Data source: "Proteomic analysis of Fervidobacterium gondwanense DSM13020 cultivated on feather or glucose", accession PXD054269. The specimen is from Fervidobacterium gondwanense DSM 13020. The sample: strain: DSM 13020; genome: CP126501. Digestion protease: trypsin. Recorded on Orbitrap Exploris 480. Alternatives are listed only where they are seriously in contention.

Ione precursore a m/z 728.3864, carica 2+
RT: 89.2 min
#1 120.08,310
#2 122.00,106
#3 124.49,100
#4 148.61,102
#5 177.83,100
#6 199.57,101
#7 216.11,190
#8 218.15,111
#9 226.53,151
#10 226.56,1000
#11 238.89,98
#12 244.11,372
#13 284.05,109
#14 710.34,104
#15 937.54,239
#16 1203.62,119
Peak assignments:
218.15 → y2
937.54 → y9
244.11 → b2
216.11 → a2
120.08 → immonium F
First choice: GWFQSSIFLATAK
P(correct): 0.90
Theoretical neutral mass: 1454.7558 Da; Precursor error: +1.7 ppm; Backbone bonds with an ion: 3 of 12; Species: Fervidobacterium gondwanense